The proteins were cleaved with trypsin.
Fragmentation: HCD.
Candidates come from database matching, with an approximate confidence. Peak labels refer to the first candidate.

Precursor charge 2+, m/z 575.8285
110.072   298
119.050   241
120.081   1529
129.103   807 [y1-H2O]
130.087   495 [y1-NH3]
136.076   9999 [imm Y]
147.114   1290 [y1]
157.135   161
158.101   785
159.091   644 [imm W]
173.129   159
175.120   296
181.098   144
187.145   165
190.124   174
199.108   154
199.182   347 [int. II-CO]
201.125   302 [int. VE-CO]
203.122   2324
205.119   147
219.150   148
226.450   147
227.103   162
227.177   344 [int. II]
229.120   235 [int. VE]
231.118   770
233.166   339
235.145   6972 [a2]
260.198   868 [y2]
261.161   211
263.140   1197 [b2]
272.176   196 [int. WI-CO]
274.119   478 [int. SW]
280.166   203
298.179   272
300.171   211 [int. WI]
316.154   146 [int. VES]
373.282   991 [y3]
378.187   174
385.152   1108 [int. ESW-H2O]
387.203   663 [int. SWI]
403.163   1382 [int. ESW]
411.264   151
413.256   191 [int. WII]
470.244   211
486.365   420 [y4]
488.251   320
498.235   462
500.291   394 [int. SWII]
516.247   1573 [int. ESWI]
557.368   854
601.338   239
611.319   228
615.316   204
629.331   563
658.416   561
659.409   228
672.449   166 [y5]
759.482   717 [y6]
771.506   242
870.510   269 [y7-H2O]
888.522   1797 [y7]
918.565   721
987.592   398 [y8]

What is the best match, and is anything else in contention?
YVESWIIIK 0.99
Looks chimeric with: MVFLTPTVIK (2+), giving b2 (231.118), b3 (378.187), y5 (557.368), y6 (658.416), y8 (918.565)